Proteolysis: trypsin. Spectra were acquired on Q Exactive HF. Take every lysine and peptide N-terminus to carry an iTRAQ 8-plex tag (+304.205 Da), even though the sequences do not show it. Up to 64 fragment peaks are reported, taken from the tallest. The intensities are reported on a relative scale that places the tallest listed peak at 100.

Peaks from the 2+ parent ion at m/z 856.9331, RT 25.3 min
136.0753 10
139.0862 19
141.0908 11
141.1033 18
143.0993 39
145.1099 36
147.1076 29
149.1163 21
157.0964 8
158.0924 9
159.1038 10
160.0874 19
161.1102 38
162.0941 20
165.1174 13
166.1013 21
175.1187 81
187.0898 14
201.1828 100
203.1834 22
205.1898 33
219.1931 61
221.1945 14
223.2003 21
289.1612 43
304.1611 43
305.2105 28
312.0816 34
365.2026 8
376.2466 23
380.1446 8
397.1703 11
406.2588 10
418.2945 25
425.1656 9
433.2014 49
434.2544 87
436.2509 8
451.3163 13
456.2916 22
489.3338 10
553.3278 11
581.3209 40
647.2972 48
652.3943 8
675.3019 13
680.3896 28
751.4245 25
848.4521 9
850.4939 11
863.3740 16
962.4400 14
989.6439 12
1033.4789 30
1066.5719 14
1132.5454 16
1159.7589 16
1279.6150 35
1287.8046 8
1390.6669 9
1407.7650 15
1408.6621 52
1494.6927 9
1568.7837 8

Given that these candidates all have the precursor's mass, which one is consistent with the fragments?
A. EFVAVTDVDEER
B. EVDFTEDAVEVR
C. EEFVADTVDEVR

The answer is EFVAVTDVDEER, option A. Matched b and y ions per candidate: 15 for A, 3 for B and 3 for C.

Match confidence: almost certain, 99%
Peak identities:
* 434.2544 = b1
* 175.1187 = y1
* 433.2014 = y3
* 647.2972 = y5
* 304.1611 = y2
* 581.3209 = b2
* 1279.6150 = y11
* 1033.4789 = y9
* 680.3896 = b3
* 305.2105 = intact tag
* 751.4245 = b4
* 1132.5454 = y10
* 863.3740 = y7
* 1066.5719 = b7
* 962.4400 = y8
* 850.4939 = b5
* 553.3278 = a2
* 406.2588 = a1
* 158.0924 = y1-17
* 652.3943 = a3